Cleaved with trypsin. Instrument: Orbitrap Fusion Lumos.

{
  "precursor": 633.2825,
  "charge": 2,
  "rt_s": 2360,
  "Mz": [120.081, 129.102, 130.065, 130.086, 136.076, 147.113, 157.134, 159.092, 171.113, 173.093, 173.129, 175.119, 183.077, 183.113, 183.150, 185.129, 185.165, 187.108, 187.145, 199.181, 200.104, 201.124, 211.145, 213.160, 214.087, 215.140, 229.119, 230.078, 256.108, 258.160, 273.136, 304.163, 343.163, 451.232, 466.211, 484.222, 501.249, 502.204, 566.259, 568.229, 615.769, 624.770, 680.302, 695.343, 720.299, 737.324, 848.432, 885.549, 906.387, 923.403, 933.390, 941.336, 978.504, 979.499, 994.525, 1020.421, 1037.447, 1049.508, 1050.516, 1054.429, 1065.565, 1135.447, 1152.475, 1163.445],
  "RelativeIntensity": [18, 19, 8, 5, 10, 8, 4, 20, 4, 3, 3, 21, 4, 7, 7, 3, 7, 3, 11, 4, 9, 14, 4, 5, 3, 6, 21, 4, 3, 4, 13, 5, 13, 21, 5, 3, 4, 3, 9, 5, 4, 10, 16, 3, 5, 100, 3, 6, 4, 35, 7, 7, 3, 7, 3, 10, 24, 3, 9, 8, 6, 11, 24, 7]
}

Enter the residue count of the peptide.
The peptide is 10 residues long.

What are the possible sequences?
1) LDNWGNDFER (almost certain, 99%)

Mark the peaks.
120.081,F immonium
159.092,W immonium
175.119,y1
201.124,a2
229.119,b2
230.078,int DN
304.163,y2
343.163,b3
451.232,y3
566.259,y4
568.229,y9-NH3(2+)
624.770,parent-NH3(2+)
680.302,y5
720.299,y6-NH3
737.324,y6
923.403,y7
1020.421,y8-NH3
1037.447,y8
1135.447,y9-NH3
1152.475,y9

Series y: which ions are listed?
y1, y2, y3, y4, y5, y6, y7, y8 and y9.

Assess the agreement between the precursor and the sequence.
Expected m/z 633.2809; deviation +2.5 ppm.

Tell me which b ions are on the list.
b2 and b3.

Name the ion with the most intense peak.
The peak at m/z 737.324 is y6: the last 6 residues (GNDFER), charge 1+.